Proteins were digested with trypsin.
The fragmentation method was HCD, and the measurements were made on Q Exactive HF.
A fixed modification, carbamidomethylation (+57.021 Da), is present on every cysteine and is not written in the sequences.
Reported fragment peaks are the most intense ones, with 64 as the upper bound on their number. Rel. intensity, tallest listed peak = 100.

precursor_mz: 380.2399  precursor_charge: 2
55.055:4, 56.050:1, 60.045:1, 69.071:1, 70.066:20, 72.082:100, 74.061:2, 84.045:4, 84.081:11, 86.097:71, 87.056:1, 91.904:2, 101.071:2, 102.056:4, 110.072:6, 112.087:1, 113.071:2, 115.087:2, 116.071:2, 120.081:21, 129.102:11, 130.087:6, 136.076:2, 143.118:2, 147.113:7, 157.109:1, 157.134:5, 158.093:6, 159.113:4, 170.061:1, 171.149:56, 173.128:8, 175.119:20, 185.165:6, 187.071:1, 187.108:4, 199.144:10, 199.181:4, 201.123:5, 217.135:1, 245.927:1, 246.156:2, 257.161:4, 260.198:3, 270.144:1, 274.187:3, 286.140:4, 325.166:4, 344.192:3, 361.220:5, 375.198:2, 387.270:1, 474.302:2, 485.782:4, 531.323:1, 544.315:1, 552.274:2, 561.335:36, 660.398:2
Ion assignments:
60.05,Imm-S
72.08,Imm-V
86.10,Imm-L/I
112.09,Imm-R-NH3
157.11,y_1-H2O
158.09,y_1-NH3
159.11,int VS-CO
171.15,a_2
173.13,int SL-CO
175.12,y_1
187.11,int VS
199.14,b_2
201.12,int SL
257.16,y_2-NH3
274.19,y_2
344.19,y_3-NH3
361.22,y_3
474.30,y_4
544.32,y_5-NH3
561.34,y_5
660.40,y_6
Peptide: VVSLSVR
Posterior probability: 99%
Elemental formula: C33H62N10O10; Theoretical neutral mass: 758.4650 Da; Matched intensity: 69%; Cleavages seen: 6 of 6; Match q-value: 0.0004; Neutral mass: 758.465 Da